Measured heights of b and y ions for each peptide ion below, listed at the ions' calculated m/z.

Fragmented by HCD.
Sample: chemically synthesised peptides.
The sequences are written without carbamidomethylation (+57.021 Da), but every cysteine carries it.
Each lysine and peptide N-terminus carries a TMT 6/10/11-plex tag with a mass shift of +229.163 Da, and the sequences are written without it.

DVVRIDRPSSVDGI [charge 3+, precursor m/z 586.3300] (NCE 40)
132.102=424 = y1;189.123=424 = y2;304.150=91 = y3;
345.197=727 = b1;350.221=455 = b4++;406.763=30 = b5++;
444.266=515 = b2;464.277=1000 = b6++;542.327=182 = b7++;
543.334=303 = b3;607.828=30 = y11++;634.370=91 = b9++;
674.336=91 = y7;677.886=91 = b10++;706.896=545 = y13++;
727.420=61 = b11++;784.933=121 = b12++;813.444=61 = b13++;
830.437=212 = y8;927.546=61 = b6;945.464=61 = y9;
1058.548=91 = y10

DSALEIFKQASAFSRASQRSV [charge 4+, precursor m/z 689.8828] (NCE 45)
118.086=30 = y1;205.118=60 = y2;345.197=290 = b1;
361.219=50 = y3;432.229=200 = b2;489.278=50 = y4;
503.266=640 = b3;576.310=130 = y5;598.313=40 = y11++;
616.350=520 = b4;647.347=200 = y6;671.379=30 = y16+++;
681.905=200 = b8++;697.860=40 = y13++;745.393=1000 = b5;
745.935=90 = b9++;781.453=50 = b10++;799.437=80 = b18+++;
804.778=60 = y20+++;824.969=50 = b11++;858.477=270 = b6;
860.488=60 = b12++;876.489=30 = y14++;950.024=30 = y15++;
977.538=30 = b14++;1005.545=100 = b7;1006.566=70 = y16++

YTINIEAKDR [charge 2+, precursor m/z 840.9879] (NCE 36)
175.119=1000 = y1;290.146=60 = y2;393.234=740 = b1;
494.281=630 = b2;607.365=250 = b3;644.875=80 = y9++;
647.404=80 = y3;696.419=60 = b8++;718.441=570 = y4;
721.408=480 = b4;753.932=940 = b9++;834.492=180 = b5;
847.484=250 = y5;960.568=220 = y6;963.535=360 = b6;
1034.572=90 = b7;1074.610=480 = y7;1187.695=380 = y8;
1288.742=720 = y9;1506.857=610 = b9

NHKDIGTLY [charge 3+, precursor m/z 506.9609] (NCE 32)
182.081=323 = y1;241.140=10 = b2++;295.165=101 = y2;
344.213=40 = b1;419.769=111 = b3++;477.282=707 = b4++;
481.272=20 = b2;533.824=202 = b5++;562.335=535 = b6++;
612.859=1000 = b7++;669.401=212 = b8++

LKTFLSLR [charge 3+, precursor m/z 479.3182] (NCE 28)
175.119=680 = y1;288.203=30 = y2;343.254=80 = b1;
350.760=190 = b2++;375.235=30 = y3;401.284=140 = b3++;
474.818=310 = b4++;488.319=80 = y4;531.360=380 = b5++;
547.350=210 = y7++;574.876=1000 = b6++;631.418=590 = b7++;
635.388=40 = y5;736.435=50 = y6

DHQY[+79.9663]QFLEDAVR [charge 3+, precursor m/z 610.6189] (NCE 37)
175.119=360 = y1;241.632=90 = b2++;274.187=50 = y2;
305.661=700 = b3++;345.197=190 = b1;345.224=370 = y3;
427.176=1000 = b4++;460.251=310 = y4;482.256=880 = b2;
491.205=690 = b5++;564.739=160 = b6++;589.294=560 = y5;
610.315=290 = b3;621.281=20 = b7++;702.378=500 = y6;
743.316=30 = b9++;849.446=400 = y7;853.344=120 = b4;
977.505=120 = y8;981.403=50 = b5;1128.471=20 = b6;
1220.535=60 = y9

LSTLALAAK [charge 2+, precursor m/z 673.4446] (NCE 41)
343.254=540 = b1;376.276=550 = y1;430.286=440 = b2;
447.313=550 = y2;518.350=560 = y3;531.334=630 = b3;
631.434=380 = y4;644.418=690 = b4;702.471=380 = y5;
715.455=1000 = b5;815.555=150 = y6;828.539=490 = b6;
899.576=290 = b7;916.603=90 = y7;970.613=90 = b8;
1003.635=190 = y8

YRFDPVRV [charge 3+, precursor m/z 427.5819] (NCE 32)
235.658=20 = y4++;274.187=10 = y2;275.171=50 = b2++;
348.705=10 = b3++;373.256=20 = y3;393.234=20 = b1;
406.219=1000 = b4++;454.745=40 = b5++;470.309=400 = y4;
504.279=30 = b6++;585.336=10 = y5

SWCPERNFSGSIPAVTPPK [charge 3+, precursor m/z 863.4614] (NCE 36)
237.168=30 = y2++;285.694=180 = y3++;317.202=80 = b1;
336.218=20 = y4++;376.276=450 = y1;469.797=30 = y7++;
473.328=400 = y2;503.282=40 = b2;523.258=30 = b6++;
570.381=1000 = y3;580.279=10 = b7++;653.814=20 = b8++;
663.312=90 = b3;671.429=320 = y4;697.330=20 = b9++;
725.840=60 = b10++;760.365=100 = b4;769.356=480 = b11++;
770.497=50 = y5;825.898=330 = b12++;841.534=50 = y6;
850.488=20 = y14++;874.425=90 = b13++;889.408=40 = b5;
909.943=270 = b14++;938.587=250 = y7;959.478=130 = b15++;
963.536=40 = y16++;1010.001=100 = b16++;1043.551=10 = y17++;
1136.591=20 = y18++;1306.620=10 = b8;1393.652=10 = b9;
1450.673=10 = b10;1537.706=60 = b11;1650.790=80 = b12;
1818.880=10 = b14

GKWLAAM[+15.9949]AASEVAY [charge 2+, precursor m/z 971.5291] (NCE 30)
182.081=40 = y1;253.118=60 = y2;352.187=10 = y3;
616.865=210 = b7++;644.450=30 = b2;652.383=290 = b8++;
687.902=440 = b9++;731.418=320 = b10++;795.939=1000 = b11++;
830.529=40 = b3;845.474=460 = b12++;880.992=230 = b13++;
943.613=50 = b4;1014.650=60 = b5;1085.687=50 = b6;
1232.723=10 = b7;1303.760=10 = b8;1374.797=20 = b9